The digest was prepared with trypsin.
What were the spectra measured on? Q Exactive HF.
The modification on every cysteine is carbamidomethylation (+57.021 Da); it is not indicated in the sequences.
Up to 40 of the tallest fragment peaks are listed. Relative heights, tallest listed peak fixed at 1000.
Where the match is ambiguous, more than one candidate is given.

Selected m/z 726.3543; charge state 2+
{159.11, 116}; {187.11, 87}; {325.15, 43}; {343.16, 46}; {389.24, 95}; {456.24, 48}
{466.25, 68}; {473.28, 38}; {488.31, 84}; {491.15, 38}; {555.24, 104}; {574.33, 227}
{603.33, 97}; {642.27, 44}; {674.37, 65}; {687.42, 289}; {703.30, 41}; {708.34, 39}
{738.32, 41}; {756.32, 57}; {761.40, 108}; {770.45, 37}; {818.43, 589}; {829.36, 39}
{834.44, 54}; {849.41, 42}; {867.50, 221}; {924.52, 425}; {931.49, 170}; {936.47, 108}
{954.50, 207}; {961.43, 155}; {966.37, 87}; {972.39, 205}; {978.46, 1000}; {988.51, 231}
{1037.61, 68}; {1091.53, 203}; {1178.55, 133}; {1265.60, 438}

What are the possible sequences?
SVSSLCGSADVLEK
Confidence: high, 99%

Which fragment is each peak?
a2 (159.11); b2 (187.11); b4-H2O (343.16); y3 (389.24); b5-H2O (456.24); y4 (488.31); y6 (674.37); y7 (761.40); y8 (818.43); y9-NH3 (961.43); y9 (978.46); y10 (1091.53); y12 (1265.60)